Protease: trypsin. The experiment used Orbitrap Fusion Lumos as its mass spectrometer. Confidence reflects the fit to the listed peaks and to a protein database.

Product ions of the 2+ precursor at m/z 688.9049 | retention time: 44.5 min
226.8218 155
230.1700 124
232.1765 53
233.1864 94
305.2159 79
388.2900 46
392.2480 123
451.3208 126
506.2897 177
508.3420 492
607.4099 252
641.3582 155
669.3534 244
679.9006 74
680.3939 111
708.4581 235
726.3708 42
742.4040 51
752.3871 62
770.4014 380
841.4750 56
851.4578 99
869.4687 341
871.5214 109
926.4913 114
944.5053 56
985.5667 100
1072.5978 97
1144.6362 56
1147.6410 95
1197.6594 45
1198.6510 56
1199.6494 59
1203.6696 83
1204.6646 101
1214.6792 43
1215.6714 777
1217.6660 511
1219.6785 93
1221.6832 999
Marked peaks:
| m/z | ion |
|---|---|
| 508.34 | y2 |
| 770.40 | b4 |
| 869.47 | b5 |
| 607.41 | y3 |
| 669.35 | b3 |
| 708.46 | y4 |
| 506.29 | b2 |
| 641.36 | a3 |
| 451.32 | y1 |
| 392.25 | b1 |
| 926.49 | b6 |
| 680.39 | prec-NH3(2+) |
| 871.52 | y5 |
| 985.57 | y6 |
| 851.46 | b5-H2O |
| 305.22 | tag ion |
| 679.90 | prec-H2O(2+) |
| 752.39 | b4-H2O |
| 841.48 | a5 |
| 742.40 | a4 |
Best hit: (tmtpro)-SNYTVGK(tmtpro) [0.99]
PTMs: a TMTpro tag on the N-terminus and a TMTpro tag on K7
Calculated monoisotopic mass: 1375.7957 Da
Intensity explained: 49%
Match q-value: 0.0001
Neutral mass: 1375.795 Da
Stretches of unproven order: none